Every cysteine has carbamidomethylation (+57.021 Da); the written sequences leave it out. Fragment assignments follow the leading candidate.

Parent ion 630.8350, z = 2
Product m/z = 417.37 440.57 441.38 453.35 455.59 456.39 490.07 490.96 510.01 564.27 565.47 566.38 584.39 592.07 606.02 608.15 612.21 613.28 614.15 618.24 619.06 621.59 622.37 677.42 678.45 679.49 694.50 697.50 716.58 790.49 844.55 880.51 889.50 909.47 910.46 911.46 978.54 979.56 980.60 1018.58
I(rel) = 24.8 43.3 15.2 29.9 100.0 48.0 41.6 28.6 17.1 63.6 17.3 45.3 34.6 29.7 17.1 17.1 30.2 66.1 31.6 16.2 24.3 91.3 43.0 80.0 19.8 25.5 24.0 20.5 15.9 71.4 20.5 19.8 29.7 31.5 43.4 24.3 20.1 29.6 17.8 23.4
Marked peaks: 417.37 y3, 564.27 y4, 677.42 y5, 790.49 y6, 889.50 y7, 1018.58 y8, 510.01 y8 2+, 584.39 b5, 697.50 b6, 844.55 b7, 453.35 b4-H2O, 679.49 b6-H2O, 566.38 y9 2+ or b5-H2O, 621.59 precursor-H2O 2+, 678.45 y5 isotope
Best hit: ELEVLLM(+15.99)QNR [almost certain]
Calculated monoisotopic mass: 1259.6544 Da | Precursor error: +0.9 ppm | Bonds covered: 6 of 9 | Observed mass: 1259.655 Da

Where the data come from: The sample was prepared from Magallana gigas. The sample: material: gill mitochondria; extract: phosphoprotein-enriched mitochondrial proteins. Protease: trypsin. Fragment tolerance: 0.5 m/z.